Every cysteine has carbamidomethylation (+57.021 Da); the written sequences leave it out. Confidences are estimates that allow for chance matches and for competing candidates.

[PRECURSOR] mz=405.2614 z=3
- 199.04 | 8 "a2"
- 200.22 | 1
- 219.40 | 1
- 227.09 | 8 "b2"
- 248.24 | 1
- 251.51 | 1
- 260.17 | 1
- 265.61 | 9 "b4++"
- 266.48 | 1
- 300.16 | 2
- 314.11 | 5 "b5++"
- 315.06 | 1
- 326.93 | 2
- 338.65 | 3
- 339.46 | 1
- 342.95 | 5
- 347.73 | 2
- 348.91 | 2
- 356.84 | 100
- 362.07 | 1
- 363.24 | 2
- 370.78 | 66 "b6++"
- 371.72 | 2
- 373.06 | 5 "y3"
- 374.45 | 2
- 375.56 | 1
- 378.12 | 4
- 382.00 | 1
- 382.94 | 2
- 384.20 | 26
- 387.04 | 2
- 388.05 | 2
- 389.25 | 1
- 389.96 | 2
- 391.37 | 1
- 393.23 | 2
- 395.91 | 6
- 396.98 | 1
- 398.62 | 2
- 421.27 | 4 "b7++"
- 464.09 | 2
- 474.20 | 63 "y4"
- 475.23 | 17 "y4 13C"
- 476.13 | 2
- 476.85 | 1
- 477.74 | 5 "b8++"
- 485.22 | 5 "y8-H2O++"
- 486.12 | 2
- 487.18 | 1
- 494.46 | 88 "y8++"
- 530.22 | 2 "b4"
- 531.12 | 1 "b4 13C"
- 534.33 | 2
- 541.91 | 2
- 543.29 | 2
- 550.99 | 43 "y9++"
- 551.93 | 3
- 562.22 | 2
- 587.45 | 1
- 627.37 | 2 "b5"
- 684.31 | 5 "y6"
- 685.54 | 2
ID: ILRM(ox)PITLLK
Confidence: 99%
Modified residues: oxidation on M4
Monoisotopic mass: 1212.7628 Da
Precursor mass error: -0.4 ppm
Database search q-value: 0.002
Protein match: Sialidase (nanH, P0C6E9)
Location: 764-773
Organism: Vibrio cholerae

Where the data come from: The specimen is from Vibrio cholerae. The study asks how the rhomboid-like protease rhombosortase (RssP) affects the release of GlyGly-CTERM proteins such as the serine protease VesB by Vibrio cholerae. Culture supernatants of wild type and an rssP::kan insertion mutant grown in LB were pooled from three experiments, separated by SDS-PAGE into ten gel segments and compared by spectral counting. Experimental condition: strain: N16961 (El Tor O1); material: culture supernatant; genotype: rssP::kan (rhombosortase VC1981 insertion mutant); medium: LB broth; fraction: gel segment 10. Proteins were subjected to digestion with trypsin. These spectra were measured on LTQ Orbitrap Velos. Fragment masses are of low resolution, good to about 0.5 m/z.